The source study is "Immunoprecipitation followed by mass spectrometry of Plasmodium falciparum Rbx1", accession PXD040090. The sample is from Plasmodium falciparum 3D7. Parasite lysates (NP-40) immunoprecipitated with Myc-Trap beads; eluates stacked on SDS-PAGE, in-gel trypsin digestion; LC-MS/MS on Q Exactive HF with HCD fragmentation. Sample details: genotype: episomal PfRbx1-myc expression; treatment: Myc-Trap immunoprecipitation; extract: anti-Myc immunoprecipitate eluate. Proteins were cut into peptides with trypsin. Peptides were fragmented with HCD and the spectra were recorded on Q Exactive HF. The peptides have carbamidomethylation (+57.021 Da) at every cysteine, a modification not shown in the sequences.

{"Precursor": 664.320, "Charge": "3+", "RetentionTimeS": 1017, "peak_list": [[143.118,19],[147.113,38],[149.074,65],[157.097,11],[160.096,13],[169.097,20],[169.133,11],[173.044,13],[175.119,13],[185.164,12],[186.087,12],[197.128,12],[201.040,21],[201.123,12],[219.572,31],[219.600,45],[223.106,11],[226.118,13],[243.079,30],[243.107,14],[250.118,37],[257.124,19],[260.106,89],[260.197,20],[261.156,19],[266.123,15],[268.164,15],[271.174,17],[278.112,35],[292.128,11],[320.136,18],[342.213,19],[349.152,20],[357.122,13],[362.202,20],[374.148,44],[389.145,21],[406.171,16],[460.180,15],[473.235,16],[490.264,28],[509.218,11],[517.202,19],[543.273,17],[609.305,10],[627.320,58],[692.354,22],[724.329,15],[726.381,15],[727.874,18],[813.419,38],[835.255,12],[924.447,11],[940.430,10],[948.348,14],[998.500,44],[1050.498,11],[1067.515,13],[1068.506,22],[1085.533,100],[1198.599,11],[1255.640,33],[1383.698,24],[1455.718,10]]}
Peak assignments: 147.11 (y1) | 261.16 (y2) | 362.20 (y3) | 490.26 (y4) | 627.32 (y5) | 726.38 (y6) | 813.42 (y7) | 998.50 (y9) | 1085.53 (y10) | 543.27 (y10++) | 1255.64 (y12) | 1383.70 (y14) | 692.35 (y14++) | 727.87 (y15++) | 260.11 (b2) | 374.15 (b3) | 473.24 (y4-NH3) | 609.31 (y5-H2O) | 924.45 (y8-NH3) | 1067.52 (y10-H2O) | 1068.51 (y10-NH3) | 243.08 (b2-NH3) | 357.12 (b3-NH3) | 186.09 (internal-GQ) | 201.12 (internal-IS) | 243.11 (internal-QN) | 250.12 (internal-NY-CO) | 257.12 (internal-AGAG) | 266.12 (internal-HQ) | 278.11 (internal-NY) | 292.13 (internal-YAG) | 349.15 (internal-NYA) | 406.17 (internal-QNY)
Top candidate: MQNYAGAGISGQSVHQTNK (confidence 0.99)
Elemental formula: C82H131N27O29S
Backbone bonds with an ion: 14 of 18
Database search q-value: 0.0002
Measured neutral mass: 1989.938 Da
Residues whose order the peaks leave open: M1-Q2, G6-A7, G8-I9, G11-Q12